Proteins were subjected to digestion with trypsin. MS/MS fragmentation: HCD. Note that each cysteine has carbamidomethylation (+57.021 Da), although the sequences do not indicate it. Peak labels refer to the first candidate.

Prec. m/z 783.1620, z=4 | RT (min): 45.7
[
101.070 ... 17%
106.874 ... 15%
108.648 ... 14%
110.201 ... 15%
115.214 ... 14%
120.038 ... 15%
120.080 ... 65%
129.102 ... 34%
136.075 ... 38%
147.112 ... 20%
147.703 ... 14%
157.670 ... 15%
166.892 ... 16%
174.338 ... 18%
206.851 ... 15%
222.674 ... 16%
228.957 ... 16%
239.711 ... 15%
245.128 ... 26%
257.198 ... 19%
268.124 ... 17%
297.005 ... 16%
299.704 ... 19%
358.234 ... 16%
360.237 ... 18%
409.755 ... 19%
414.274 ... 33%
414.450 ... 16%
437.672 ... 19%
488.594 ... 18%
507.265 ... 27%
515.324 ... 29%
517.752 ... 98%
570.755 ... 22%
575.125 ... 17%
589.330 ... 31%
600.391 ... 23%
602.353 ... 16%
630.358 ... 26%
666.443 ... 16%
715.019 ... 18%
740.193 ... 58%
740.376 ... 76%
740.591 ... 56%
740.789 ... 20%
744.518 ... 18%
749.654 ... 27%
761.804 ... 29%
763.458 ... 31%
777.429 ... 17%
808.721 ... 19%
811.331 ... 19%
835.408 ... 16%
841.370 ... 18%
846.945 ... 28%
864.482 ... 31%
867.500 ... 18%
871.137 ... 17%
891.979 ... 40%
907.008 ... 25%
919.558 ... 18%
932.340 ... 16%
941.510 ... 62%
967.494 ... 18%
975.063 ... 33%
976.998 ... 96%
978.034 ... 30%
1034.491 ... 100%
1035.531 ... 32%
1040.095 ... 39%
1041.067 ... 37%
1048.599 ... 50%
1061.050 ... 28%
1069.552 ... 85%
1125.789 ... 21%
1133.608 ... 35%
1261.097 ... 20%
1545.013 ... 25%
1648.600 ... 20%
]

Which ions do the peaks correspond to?
| m/z | ion |
|---|---|
| 147.11 | y1 |
| 414.27 | y4 |
| 515.32 | y5 |
| 630.36 | y6 |
| 777.43 | y7 |
| 1034.49 | y9 |
| 517.75 | y9(2+) |
| 835.41 | y14(2+) |
| 977.00 | y17(2+) |
| 1069.55 | y19(2+) |
| 257.20 | b2 |
| 129.10 | b2(2+) |
| 600.39 | b5 |
| 763.46 | b6 |
| 864.48 | b7 |
| 589.33 | b10(2+) |
| 1061.05 | y19-NH3(2+) |
| 507.27 | int. PFVY |
| 101.07 | imm Q |
| 120.08 | imm F |
| 136.08 | imm Y |

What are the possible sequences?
{"KKPFVYTQGQAVLNRAFFPCFDTPAVK": "firm, 99%"}